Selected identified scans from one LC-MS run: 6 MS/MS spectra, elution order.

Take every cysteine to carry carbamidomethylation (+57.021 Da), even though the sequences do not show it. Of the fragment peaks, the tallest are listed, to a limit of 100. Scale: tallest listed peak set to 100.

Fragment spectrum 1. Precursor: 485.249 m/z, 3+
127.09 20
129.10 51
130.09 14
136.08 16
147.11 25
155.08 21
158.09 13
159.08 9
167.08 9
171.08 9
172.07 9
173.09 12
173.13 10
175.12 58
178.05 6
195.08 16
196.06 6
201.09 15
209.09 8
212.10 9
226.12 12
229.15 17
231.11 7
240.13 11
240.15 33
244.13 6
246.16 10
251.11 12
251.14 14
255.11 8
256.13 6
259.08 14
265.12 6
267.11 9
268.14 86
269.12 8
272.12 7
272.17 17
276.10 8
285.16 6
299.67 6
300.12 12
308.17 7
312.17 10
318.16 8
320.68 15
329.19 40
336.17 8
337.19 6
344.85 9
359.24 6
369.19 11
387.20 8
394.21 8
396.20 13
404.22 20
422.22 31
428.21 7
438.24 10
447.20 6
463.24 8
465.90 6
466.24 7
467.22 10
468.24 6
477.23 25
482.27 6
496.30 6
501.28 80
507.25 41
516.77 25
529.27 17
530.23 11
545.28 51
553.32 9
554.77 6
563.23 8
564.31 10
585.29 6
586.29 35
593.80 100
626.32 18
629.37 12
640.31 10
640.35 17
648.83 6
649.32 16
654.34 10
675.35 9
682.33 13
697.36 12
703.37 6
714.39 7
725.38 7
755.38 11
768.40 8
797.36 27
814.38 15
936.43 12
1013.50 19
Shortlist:
#1 (-17.03)-QRPGPYDRPGTAR, 0.99
Assignments:
ion	m/z
int PG-CO	127.09
Y immonium	136.08
int PG	155.08
y1-NH3	158.09
int GT	159.08
int TA	173.09
y1	175.12
a2	240.15
y2	246.16
b2-NH3	251.11
y5(2+)	251.14
int PGT	256.13
b2	268.14
y6-NH3(2+)	320.68
y6(2+)	329.19
int DRP	369.19
y4-NH3	387.20
y11(3+)	396.20
y4	404.22
b4	422.22
y8(2+)	468.24
b8(2+)	477.23
y5	501.28
y9(2+)	516.77
int PGPYD	530.23
y10(2+)	545.28
y11-NH3(2+)	585.29
y11(2+)	593.80
b12(2+)	640.31
y6-NH3	640.35
a6	654.34
b6	682.33
y7-NH3	755.38
b7	797.36
b8-NH3	936.43

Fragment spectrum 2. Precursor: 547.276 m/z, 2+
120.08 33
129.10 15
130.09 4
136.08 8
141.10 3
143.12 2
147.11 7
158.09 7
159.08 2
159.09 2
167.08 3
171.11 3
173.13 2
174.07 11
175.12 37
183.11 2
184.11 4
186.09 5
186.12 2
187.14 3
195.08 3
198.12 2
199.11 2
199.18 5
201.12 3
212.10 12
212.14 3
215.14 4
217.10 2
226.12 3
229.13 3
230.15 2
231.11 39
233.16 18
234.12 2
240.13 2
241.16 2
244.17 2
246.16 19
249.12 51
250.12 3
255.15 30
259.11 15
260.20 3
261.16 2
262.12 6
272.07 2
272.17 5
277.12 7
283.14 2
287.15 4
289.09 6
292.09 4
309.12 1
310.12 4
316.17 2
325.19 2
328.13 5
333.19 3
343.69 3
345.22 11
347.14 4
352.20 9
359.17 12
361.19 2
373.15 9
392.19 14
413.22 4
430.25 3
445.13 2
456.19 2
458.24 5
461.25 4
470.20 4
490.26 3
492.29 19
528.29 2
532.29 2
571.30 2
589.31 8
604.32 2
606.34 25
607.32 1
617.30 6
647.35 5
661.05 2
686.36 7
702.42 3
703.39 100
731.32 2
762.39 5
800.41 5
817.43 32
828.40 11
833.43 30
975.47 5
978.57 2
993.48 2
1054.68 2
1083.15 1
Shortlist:
#1 EFNPNFVAR, 0.99
Assignments:
ion	m/z
F immonium	120.08
int VA-CO	143.12
y1-NH3	158.09
int VA	171.11
y1	175.12
int NP-CO	184.11
int NP	212.10
y2-NH3	229.13
int FN-CO	234.12
y2	246.16
a2	249.12
b2-H2O	259.11
int FN	262.12
b2	277.12
y6-NH3(2+)	343.69
y3	345.22
y6(2+)	352.20
int FNP	359.17
int NFV	361.19
b3-H2O	373.15
int PNFV	458.24
b4-H2O	470.20
y4	492.29
y5-NH3	589.31
y5	606.34
y6-NH3	686.36
y6	703.39
b6-H2O	731.32
y7-NH3	800.41
y7	817.43

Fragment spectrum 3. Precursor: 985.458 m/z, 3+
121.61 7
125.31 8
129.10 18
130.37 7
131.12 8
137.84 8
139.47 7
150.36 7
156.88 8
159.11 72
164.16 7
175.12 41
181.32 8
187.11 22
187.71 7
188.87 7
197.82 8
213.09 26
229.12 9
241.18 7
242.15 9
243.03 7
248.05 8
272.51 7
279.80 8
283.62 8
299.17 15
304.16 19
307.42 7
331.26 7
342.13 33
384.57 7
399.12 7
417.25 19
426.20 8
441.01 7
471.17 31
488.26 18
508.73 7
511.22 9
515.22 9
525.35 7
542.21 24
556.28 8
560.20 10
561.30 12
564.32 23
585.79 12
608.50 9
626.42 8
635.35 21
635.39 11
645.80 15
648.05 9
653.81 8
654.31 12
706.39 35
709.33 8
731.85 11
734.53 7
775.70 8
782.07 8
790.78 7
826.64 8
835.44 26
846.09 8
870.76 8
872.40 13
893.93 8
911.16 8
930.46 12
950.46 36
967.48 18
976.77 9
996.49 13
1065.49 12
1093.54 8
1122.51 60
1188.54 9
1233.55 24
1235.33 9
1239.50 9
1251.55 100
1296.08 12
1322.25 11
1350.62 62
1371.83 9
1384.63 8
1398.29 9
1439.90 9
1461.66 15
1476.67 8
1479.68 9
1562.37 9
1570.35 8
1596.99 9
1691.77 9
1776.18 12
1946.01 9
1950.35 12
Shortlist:
#1 SVPDEEAKTTTTNTQVEGDDEAAFLER with an M+1 precursor, 0.85
#2 other, 0.15
Assignments:
ion	m/z
a2	159.11
y1	175.12
b2	187.11
int PD	213.09
int VE	229.12
y2	304.16
int PDE	342.13
y3	417.25
int PDEE	471.17
int PDEEA	542.21
y4	564.32
y5	635.35
y6	706.39
y7	835.44
y8	950.46
y9	1065.49
y10	1122.51
y11-H2O	1233.55
y11	1251.55
y12	1350.62
y13-NH3	1461.66

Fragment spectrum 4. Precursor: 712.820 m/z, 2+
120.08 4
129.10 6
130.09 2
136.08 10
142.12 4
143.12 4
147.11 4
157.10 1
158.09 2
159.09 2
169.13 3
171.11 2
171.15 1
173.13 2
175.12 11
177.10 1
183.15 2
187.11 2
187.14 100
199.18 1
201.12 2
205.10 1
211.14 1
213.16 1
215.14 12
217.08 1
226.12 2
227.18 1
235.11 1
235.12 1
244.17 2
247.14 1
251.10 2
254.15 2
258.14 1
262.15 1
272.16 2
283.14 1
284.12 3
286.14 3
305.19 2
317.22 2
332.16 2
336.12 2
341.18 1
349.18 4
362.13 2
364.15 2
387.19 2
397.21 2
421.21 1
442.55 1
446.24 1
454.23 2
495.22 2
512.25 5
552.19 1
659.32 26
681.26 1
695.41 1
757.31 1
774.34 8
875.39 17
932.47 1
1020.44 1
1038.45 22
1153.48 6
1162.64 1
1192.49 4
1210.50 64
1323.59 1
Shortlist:
#1 TIGDYTDFYSSR, 0.99
Assignments:
ion	m/z
F immonium	120.08
Y immonium	136.08
int IG-CO	143.12
y1-NH3	158.09
int IG	171.11
y1	175.12
a2	187.14
b2	215.14
int TD	217.08
a3	244.17
int YS	251.10
b3-H2O	254.15
y2	262.15
b3	272.16
int IGD	286.14
y3-NH3	332.16
int GDY	336.12
y3	349.18
int TDF	364.15
b4	387.19
y4-NH3	495.22
y4	512.25
y5	659.32
y6-NH3	757.31
y6	774.34
y7	875.39
y8-H2O	1020.44
y8	1038.45
y9	1153.48
y10-H2O	1192.49
y10	1210.50
y11	1323.59

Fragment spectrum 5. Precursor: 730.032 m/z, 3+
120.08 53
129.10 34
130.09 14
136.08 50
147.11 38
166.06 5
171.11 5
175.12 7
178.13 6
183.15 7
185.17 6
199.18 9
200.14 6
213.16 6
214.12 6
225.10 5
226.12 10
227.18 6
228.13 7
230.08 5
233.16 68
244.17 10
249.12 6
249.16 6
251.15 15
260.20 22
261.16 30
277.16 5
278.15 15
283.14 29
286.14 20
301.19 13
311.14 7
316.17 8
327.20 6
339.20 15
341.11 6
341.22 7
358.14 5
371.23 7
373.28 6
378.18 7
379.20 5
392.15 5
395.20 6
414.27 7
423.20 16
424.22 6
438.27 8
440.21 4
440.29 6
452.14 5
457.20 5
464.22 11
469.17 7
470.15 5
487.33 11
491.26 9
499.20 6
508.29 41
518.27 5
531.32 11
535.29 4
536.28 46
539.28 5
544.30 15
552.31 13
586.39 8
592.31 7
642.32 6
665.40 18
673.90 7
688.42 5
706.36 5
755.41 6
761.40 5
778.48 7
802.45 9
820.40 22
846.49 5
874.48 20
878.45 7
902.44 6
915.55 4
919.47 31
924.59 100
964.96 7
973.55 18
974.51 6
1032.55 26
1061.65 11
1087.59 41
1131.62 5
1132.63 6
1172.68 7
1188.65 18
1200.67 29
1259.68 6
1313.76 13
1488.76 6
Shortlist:
#1 FLYFEDNAGVIVNNKGEMK, 0.99
Assignments:
ion	m/z
F immonium	120.08
y1-H2O	129.10
y1-NH3	130.09
Y immonium	136.08
y1	147.11
int AGV	228.13
a2	233.16
b2	261.16
y2	278.15
int IVN	327.20
int AGVI	341.22
int DNAG	358.14
int FED	392.15
b3	424.22
y4	464.22
y5	592.31
y6	706.36
y7	820.40
y8-NH3	902.44
y8	919.47
y9	1032.55
y10	1131.62
y10 isotope	1132.63
y11	1188.65
y12	1259.68
y14	1488.76

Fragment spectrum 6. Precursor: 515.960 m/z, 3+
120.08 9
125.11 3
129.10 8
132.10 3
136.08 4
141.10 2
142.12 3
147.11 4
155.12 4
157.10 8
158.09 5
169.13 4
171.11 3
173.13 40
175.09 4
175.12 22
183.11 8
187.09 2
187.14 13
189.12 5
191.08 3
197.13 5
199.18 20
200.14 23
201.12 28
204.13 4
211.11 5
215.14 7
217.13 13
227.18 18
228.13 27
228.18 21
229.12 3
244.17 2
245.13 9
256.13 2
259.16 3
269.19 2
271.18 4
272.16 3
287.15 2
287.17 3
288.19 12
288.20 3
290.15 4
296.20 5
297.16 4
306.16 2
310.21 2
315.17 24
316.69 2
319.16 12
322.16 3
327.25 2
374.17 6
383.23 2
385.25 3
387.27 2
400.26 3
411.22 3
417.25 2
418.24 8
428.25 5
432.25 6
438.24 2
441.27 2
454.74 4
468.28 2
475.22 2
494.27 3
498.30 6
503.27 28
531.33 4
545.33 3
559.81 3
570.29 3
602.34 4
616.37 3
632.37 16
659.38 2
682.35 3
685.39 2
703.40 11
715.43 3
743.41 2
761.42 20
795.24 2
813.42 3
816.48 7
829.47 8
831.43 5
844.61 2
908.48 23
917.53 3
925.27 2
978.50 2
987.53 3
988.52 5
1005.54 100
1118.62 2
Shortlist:
#1 ISLNIPFETLKDR, 0.99
Assignments:
ion	m/z
F immonium	120.08
y1-NH3	158.09
a2	173.13
y1	175.12
b2-H2O	183.11
int TL-CO	187.14
int TL-H2O	197.13
int LN-CO	200.14
b2	201.12
int TL	215.14
int PF-CO	217.13
int LN	228.13
int PF	245.13
y2	290.15
b3-H2O	296.20
int SLN-H2O	297.16
int SLN	315.17
y5(2+)	316.69
int PFE	374.17
a4	400.26
b4-NH3	411.22
y3	418.24
b4	428.25
y7(2+)	454.74
int PFET	475.22
y8-H2O(2+)	494.27
y8(2+)	503.27
y4	531.33
y9(2+)	559.81
y5	632.37
y6-H2O	743.41
y6	761.42
y7	908.48
y8-H2O	987.53
y8-NH3	988.52
y8	1005.54
y9	1118.62

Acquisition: Sample from Homo sapiens. Recorded for this sample: clinical group: histologically normal; time: fetal; material: liver; extract: basic reversed-phase peptide fractionation; method: basic reversed-phase fractionation, LTQ Orbitrap Elite; fraction: 02. The spectra were recorded with HCD fragmentation.